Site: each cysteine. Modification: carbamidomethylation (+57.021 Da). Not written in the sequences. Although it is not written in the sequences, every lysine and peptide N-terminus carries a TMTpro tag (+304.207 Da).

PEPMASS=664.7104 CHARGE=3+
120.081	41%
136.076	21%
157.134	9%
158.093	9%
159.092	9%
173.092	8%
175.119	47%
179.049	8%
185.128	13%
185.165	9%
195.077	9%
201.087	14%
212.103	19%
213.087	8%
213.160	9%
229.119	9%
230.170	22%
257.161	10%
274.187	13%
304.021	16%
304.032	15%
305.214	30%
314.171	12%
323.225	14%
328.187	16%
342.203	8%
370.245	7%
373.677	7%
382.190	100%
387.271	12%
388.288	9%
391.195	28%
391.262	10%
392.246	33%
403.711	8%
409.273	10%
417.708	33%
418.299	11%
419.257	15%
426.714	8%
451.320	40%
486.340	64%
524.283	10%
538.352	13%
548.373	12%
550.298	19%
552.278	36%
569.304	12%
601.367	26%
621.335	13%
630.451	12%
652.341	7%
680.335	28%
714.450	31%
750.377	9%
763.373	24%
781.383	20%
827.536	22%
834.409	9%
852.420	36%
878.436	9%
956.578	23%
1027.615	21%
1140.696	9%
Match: SCQTALAEILDVLVR - 99%
PTMs: only the fixed ones; Molecular formula: C80[13C]7H151N21[15N]2O27S; Error: +2.4 ppm; Intensity explained: 53%; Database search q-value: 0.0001; Species: Rattus norvegicus; Observed mass: 1991.109 Da; Residues the ladder does not order: none
Peaks accounted for: [(175.119, "y1+"), (274.187, "y2+"), (387.271, "y3+"), (486.340, "y4+"), (601.367, "y5+"), (714.450, "y6+"), (827.536, "y7+"), (956.578, "y8+"), (1027.615, "y9+"), (1140.696, "y10+"), (392.246, "b1+"), (552.278, "b2+"), (680.335, "b3+"), (781.383, "b4+"), (852.420, "b5+"), (158.093, "y1-NH3+"), (257.161, "y2-NH3+"), (370.245, "y3-NH3+"), (763.373, "b4-H2O+"), (834.409, "b5-H2O+"), (524.283, "a2+"), (652.341, "a3+"), (157.134, "AL-CO internal"), (173.092, "TA internal"), (185.128, "AL internal"), (185.165, "VL-CO internal"), (201.087, "AE internal"), (213.160, "VL internal"), (229.119, "LD internal"), (314.171, "LAE internal"), (328.187, "LDV internal"), (342.203, "ILD internal"), (305.214, "whole tag")]

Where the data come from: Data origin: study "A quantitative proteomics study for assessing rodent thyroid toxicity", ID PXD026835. The sample comes from Rattus norvegicus. Recorded for this sample: strain: Wistar (RjHan:WI), male; material: liver; fraction: 2. Digestion enzyme: trypsin. MS/MS on Q Exactive HF, fragmentation by HCD.